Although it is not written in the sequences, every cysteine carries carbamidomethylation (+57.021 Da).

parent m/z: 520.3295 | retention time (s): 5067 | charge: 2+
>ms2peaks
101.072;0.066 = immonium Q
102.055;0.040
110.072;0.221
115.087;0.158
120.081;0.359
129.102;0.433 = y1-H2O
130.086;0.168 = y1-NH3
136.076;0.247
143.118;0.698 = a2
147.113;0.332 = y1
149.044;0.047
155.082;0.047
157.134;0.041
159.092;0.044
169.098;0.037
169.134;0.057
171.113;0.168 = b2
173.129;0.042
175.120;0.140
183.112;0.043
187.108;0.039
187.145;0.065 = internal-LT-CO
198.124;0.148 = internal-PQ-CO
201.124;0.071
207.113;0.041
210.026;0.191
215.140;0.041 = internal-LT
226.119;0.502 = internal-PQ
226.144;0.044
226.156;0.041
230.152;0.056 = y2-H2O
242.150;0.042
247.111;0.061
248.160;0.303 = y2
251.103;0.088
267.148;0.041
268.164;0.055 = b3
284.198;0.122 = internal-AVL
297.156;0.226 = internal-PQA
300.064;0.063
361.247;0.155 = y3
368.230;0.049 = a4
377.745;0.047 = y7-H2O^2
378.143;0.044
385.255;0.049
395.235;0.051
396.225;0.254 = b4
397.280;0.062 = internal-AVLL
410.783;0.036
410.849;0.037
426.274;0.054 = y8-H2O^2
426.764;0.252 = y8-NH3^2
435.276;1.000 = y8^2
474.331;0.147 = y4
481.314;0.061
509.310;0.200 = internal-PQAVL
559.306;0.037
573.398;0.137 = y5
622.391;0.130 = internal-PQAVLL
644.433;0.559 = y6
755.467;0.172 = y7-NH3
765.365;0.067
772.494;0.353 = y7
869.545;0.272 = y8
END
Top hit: GIPQAVLLTK
Estimated confidence: 65%
Alternatives: GIPQAVILTK 35%
Observed mass: 1038.644 Da

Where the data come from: The sample was prepared from Dreissena rostriformis bugensis. Proteins were cut into peptides with trypsin. Instrument of acquisition: Q Exactive HF-X.